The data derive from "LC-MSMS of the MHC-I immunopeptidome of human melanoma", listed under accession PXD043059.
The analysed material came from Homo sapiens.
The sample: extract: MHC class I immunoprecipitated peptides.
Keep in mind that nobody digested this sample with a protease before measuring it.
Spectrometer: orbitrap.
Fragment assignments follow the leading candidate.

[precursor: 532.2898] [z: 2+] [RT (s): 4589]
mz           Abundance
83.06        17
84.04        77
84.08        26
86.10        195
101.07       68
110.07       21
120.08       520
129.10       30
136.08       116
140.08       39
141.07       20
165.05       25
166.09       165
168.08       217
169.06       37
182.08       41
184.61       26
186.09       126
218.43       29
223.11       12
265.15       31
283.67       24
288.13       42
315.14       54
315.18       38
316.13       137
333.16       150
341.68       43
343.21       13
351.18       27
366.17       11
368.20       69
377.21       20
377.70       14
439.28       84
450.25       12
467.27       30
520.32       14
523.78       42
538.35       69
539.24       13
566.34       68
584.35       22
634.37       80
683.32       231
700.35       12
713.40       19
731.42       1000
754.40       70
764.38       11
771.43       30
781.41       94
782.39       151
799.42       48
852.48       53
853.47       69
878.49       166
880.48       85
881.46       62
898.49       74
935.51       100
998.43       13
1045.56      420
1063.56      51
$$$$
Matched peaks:
| m/z | ion |
|---|---|
| 166.09 | y1 |
| 265.15 | y2 |
| 520.32 | y4 |
| 634.37 | y5 |
| 731.42 | y6 |
| 878.49 | y7 |
| 935.51 | y8 |
| 186.09 | b2 |
| 333.16 | b3 |
| 700.35 | b6 |
| 799.42 | b7 |
| 898.49 | b8 |
| 168.08 | b2-H2O |
| 169.06 | b2-NH3 |
| 315.14 | b3-H2O |
| 316.13 | b3-NH3 |
| 683.32 | b6-NH3 |
| 341.68 | b6-H2O²⁺ |
| 781.41 | b7-H2O |
| 782.39 | b7-NH3 |
| 880.48 | b8-H2O |
| 881.46 | b8-NH3 |
| 101.07 | a1 |
| 771.43 | a7 |
| 1063.56 | precursor |
| 368.20 | PNR internal |
| 467.27 | PNRV internal |
| 566.34 | PNRVV internal |
| 84.04 | Q-NH3 immonium |
| 120.08 | F immonium |
Putative peptide: QGFPNRVVF [99%]
Molecular formula: C50H74N14O12
Intensity explained: 70%
Bonds covered: 8 of 8
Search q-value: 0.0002
Taxon: Homo sapiens
Precursor neutral mass: 1062.565 Da